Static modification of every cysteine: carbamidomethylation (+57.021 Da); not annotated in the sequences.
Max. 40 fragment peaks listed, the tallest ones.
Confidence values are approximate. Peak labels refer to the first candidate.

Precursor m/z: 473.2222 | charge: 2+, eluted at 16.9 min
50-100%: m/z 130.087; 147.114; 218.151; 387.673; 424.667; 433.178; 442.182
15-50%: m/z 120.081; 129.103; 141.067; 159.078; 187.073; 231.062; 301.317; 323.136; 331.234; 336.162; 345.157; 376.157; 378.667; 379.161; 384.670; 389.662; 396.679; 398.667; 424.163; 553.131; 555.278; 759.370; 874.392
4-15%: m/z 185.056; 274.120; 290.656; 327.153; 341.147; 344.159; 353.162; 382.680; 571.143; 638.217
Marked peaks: y1 +K (147.114); y5 (555.278); y7 +GF (759.370); y8 +D (874.392); b2 +AD (187.073); y1-H2O (129.103); y1-NH3 (130.087); a2 (159.078); Imm-F (120.081)
Call: ADGFSASYK (confidence 98%)
Calculated mass: 944.4240 Da | Precursor mass error: +6.2 ppm | Explained intensity: 29% | Cleavages seen: 4 of 8 | Protein match: Procollagen C-endopeptidase enhancer 1 (PCOLCE, Q15113) | Position in protein: 263-271 | Organism: Homo sapiens | Specificity: one end was not made by the enzyme | Stretches of unproven order: G3-F4, S5-Y8

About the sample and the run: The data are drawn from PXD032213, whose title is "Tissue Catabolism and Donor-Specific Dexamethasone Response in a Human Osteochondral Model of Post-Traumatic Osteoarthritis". Sampled organism(s): Homo sapiens. Sample details: material: explant culture medium; clinical group: normal (Collins grade 0-1); treatment: no treatment; time: pooled medium days 3-21; medium: low-glucose phenol red-free DMEM. The protease here was trypsin. Run on Q Exactive HF-X, fragmented with HCD.